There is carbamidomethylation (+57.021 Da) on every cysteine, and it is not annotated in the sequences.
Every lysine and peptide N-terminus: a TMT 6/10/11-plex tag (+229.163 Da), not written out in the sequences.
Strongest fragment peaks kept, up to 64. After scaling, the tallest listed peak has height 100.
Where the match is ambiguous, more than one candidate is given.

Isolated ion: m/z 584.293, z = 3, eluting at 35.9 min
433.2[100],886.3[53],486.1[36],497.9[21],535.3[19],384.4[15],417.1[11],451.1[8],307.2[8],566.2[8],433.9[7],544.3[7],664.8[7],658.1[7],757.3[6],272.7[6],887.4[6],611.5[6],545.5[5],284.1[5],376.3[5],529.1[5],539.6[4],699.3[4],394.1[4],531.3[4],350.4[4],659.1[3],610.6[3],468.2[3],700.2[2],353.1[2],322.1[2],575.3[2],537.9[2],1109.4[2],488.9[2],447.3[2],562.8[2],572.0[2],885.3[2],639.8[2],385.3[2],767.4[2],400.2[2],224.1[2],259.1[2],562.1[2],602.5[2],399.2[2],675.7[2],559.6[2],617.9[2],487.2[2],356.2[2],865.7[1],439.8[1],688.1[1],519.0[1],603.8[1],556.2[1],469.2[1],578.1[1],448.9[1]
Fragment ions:
  376.3 y1
  447.3 y2
  544.3 y3
  272.7 y3++
  433.2 y6++
  497.9 y7++
  531.3 b3
  757.3 b5
  886.3 b6
  307.2 y4-H3PO4++
  767.4 y6-H3PO4
  384.4 y6-H3PO4++
  1109.4 b9-H3PO4
  887.4 b6 13C
Peptide call: ETAPEEPGS[+79.9663]PAK
Probability: 99%
Not ruled out: none
Modifications: phosphorylation on S9
Molecular formula: C67[13C]8H122N15[15N]2O28P
Explained intensity: 54%
Bond coverage: 6 of 11
Taxon: Homo sapiens
Observed mass: 1749.857 Da
Residues the ladder does not order: E1-A3, P4-E5, P7-S9

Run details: Taxon: Homo sapiens. The study examines how short (3 h) amino acid withdrawal remodels the phosphoproteome of cytosolic and nuclear fractions of HEK293T cells. Fractionated samples from fed and starved cells were combined by TMT labelling, enriched for phosphopeptides and split into high-pH fractions. Sample conditions: strain: HEK293T; material: cells; extract: phosphopeptide enrichment (Fe-NTA); fraction: 1. The digesting enzyme was trypsin. Fragment spectra were generated by CID and measured on Orbitrap Fusion Lumos. MS2 resolution: low (0.5 m/z tolerance).